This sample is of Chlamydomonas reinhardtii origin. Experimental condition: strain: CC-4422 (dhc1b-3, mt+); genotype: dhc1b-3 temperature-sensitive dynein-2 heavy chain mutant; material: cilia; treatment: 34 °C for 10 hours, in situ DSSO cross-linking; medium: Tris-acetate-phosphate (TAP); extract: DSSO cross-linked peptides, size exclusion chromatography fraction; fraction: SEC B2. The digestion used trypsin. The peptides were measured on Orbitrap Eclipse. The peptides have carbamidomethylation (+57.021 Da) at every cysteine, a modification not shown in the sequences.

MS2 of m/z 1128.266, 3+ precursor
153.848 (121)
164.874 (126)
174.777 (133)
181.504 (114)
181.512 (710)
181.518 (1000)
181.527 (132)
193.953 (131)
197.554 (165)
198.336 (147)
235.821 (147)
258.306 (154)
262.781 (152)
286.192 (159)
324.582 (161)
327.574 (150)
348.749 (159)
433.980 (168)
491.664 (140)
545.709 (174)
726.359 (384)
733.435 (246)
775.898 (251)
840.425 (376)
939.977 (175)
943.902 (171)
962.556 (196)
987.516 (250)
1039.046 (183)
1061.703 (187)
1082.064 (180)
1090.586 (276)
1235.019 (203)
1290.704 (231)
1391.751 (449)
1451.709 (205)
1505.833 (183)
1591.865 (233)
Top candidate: ELEAHRDTLGITDVQLSLTSLEEVFLNIAR
Match probability: 0.90
Competing matches: -
Modified residues: none | Monoisotopic mass: 3381.7780 Da | Bond coverage: 8 of 29 | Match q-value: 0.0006 | Protein match: ABC transporter domain-containing protein (CHLRE_14g613950v5, A0A2K3CXF3) | Observed mass: 3381.776 Da | Order not fixed by the main ion series: E1-D13, Q15-L16, S20-L21, E22-V24, F25-R30
Peak identities: 726.359 (b13^2); 733.435 (y6); 775.898 (b14^2); 939.977 (b17^2); 987.516 (b18-18^2); 1090.586 (y9); 1290.704 (y11); 1391.751 (y12); 1451.709 (b13); 1591.865 (y14)